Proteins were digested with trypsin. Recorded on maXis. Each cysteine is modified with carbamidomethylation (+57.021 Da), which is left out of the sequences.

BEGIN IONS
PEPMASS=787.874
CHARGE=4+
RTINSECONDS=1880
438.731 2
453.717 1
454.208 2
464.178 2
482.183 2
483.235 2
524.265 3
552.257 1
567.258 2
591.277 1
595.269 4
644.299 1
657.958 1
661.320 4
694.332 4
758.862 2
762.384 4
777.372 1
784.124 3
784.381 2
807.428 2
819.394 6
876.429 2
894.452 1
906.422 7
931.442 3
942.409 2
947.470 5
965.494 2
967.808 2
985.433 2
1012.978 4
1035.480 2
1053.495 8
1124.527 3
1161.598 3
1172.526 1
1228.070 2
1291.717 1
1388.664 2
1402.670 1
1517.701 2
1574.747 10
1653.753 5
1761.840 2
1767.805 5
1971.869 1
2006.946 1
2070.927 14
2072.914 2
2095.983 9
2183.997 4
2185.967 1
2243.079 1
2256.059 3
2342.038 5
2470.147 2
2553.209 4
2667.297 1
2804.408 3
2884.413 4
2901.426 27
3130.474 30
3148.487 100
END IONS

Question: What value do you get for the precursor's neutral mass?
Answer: With 1.00728 as the proton mass, (m/z − 1.00728) × 4 = 3147.467 Da.

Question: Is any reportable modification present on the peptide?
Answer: No reportable modification.

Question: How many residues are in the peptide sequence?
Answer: 28 residues.

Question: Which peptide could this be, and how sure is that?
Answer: CSPHLVLSALTSDNHGATYAFSGTHYWR
How sure: confident, 99%

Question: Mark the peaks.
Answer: 524.265 is y3+, 661.320 is y4+, 819.394 is y6+, 906.422 is y7+, 453.717 is y7++, 1053.495 is y8+, 1124.527 is y9+, 644.299 is y10++, 1388.664 is y11+, 758.862 is y13++, 1653.753 is y14+, 1767.805 is y15+, 985.433 is y17++, 2070.927 is y18+, 2183.997 is y19+, 2342.038 is y21+, 1228.070 is y22++, 2667.297 is y24+, 2804.408 is y25+, 1402.670 is y25++, 2901.426 is y26+, 967.808 is y26+++, 482.183 is b4+, 595.269 is b5+, 694.332 is b6+, 807.428 is b7+, 894.452 is b8+, 965.494 is b9+, 931.442 is b18++, 1012.978 is b19++, 2095.983 is b20+, 2243.079 is b21+, 777.372 is b22+++, 1035.480 is y8-H2O+, 2884.413 is y26-NH3+, 464.178 is b4-H2O+, 876.429 is b8-H2O+, 438.731 is b8-H2O++, 947.470 is b9-H2O+, 1161.598 is b11-H2O+, 2006.946 is b19-H2O+, 2470.147 is b24-H2O+, 1574.747 is prec++, 3148.487 is prec+

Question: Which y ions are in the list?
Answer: y3, y4, y6, y7, y8, y9, y10, y11, y13, y14, y15, y17, y18, y19, y21, y22, y24, y25 and y26.

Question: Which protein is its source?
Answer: Hemopexin (HPX, P02790), residues 257 to 284.

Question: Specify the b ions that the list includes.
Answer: b4, b5, b6, b7, b8, b9, b18, b19, b20, b21 and b22.